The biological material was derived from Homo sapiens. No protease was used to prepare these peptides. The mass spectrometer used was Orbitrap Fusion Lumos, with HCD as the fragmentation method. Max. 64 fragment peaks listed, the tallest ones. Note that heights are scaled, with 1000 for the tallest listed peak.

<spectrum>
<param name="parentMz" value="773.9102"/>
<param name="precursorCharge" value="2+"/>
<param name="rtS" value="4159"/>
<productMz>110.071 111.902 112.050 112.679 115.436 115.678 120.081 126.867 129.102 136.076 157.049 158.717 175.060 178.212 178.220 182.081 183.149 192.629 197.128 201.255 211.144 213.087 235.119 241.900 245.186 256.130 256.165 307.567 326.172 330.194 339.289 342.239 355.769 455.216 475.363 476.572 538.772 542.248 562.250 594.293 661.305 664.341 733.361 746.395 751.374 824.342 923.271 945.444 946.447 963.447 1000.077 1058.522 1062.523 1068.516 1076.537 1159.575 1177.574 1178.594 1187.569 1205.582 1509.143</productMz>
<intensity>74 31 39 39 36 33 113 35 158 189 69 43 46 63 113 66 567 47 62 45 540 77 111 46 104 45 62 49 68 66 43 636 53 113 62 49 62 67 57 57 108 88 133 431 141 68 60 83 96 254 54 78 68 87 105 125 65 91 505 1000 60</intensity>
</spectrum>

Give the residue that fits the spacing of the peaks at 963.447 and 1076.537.
The gap amounts to 113.090; the matching residue is leucine or isoleucine (L/I) at residue mass 113.084.

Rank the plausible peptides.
{"HPISTQSPDLEPIL": 0.99}

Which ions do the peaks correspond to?
245.186 y2, 342.239 y3, 235.119 b2, 664.341 b6, 751.374 b7, 963.447 b9, 1076.537 b10, 538.772 b10²⁺, 1205.582 b11, 330.194 b3-H2O, 733.361 b7-H2O, 945.444 b9-H2O, 1058.522 b10-H2O, 1187.569 b11-H2O, 594.293 b11-H2O²⁺, 183.149 int(PI-CO), 211.144 int(PI), 213.087 int(PD), 326.172 int(PDL), 455.216 int(PDLE), 110.071 imm(H), 946.447 b9-H2O+i

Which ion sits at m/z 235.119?
The m/z 235.119 peak is b2, meaning the first 2 residues (HP), charge 1+.

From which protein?
Kininogen-1 (KNG1, P01042), residues 147 to 160.